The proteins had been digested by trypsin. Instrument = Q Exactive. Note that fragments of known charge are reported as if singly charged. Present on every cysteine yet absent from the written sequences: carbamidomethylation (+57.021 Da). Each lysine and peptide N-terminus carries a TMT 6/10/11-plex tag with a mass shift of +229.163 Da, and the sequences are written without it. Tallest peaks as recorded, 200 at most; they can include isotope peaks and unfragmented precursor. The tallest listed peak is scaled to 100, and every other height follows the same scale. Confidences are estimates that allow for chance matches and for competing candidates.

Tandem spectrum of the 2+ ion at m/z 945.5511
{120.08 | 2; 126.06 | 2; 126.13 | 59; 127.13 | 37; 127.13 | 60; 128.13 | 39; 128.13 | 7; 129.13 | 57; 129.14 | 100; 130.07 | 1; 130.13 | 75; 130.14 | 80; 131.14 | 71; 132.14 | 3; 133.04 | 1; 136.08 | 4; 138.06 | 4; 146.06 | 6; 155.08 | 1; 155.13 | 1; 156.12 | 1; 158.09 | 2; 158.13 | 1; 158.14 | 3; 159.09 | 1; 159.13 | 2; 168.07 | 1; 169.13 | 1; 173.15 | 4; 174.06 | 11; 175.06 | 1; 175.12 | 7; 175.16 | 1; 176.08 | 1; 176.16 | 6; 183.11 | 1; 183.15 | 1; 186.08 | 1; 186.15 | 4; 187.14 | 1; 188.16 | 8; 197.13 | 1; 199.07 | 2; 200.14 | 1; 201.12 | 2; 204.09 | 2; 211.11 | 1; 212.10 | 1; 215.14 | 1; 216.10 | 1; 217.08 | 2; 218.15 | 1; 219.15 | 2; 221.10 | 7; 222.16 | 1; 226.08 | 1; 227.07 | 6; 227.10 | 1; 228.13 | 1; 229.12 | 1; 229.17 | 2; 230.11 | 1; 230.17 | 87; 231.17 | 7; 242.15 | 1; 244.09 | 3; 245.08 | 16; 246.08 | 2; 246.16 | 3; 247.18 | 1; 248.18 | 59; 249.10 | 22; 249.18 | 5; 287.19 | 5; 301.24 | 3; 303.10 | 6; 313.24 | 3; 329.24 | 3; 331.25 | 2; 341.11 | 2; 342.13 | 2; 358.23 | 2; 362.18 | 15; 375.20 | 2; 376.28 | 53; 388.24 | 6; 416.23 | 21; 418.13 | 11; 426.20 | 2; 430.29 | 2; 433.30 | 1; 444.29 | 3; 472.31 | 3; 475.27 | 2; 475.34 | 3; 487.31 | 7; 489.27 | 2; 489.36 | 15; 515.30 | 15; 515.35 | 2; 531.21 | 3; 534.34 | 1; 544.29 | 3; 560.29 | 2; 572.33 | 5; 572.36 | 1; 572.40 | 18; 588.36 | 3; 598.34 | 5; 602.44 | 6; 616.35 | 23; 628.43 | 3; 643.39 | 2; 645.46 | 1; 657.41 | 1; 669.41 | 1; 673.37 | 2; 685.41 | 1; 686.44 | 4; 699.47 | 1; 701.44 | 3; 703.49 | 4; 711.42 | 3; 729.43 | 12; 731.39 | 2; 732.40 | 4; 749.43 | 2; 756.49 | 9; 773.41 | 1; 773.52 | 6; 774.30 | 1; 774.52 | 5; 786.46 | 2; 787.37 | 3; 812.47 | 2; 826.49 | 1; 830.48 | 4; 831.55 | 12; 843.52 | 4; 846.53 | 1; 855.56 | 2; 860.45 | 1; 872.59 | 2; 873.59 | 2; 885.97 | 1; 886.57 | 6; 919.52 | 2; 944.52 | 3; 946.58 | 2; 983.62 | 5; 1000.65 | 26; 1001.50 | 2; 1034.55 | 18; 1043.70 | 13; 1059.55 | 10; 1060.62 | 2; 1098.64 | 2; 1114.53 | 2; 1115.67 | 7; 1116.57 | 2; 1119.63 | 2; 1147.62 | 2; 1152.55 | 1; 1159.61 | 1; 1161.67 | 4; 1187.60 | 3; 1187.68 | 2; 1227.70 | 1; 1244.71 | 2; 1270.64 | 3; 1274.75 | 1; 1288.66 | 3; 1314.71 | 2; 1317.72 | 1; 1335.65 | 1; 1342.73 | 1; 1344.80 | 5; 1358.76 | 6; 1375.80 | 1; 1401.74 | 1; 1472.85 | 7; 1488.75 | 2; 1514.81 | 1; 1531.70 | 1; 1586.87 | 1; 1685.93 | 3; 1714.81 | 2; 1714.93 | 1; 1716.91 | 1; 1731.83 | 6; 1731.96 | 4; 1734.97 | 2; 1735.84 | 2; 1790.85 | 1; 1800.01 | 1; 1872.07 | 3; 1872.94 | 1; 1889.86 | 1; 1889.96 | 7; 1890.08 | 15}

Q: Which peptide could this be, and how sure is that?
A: {"GEVTITNDGATILK": "very high"}

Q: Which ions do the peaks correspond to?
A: reporter ion = 126.13, reporter ion = 127.13, reporter ion = 127.13, reporter ion = 128.13, reporter ion = 128.13, reporter ion = 129.13, reporter ion = 129.14, reporter ion = 130.13, reporter ion = 130.14, reporter ion = 131.14, reporter ion M+1 = 132.14, internal GAT-H2O = 212.10, internal GAT = 230.11, cleaved tag = 230.17, cleaved tag M+1 = 231.17, internal DGA = 244.09, b1 = 287.19, y1 = 376.28, a2 = 388.24, b2 = 416.23, a3 = 487.31, y2 = 489.36, b3 = 515.30, a4 = 588.36, b4-H2O = 598.34, y3 = 602.44, b4 = 616.35, a5 = 701.44, y4 = 703.49, b5-H2O = 711.42, b5 = 729.43, b6-H2O = 812.47, b6 = 830.48, y6 = 831.55, b8 = 1059.55, y8 = 1060.62, b9 = 1116.57, a10 = 1159.61, y9 = 1161.67, b10 = 1187.60, b11-H2O = 1270.64, y10 = 1274.75, b11 = 1288.66, y11 = 1375.80, b12 = 1401.74, parent = 1890.08

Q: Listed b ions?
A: b1, b2, b3, b4, b5, b6, b8, b9, b10, b11 and b12.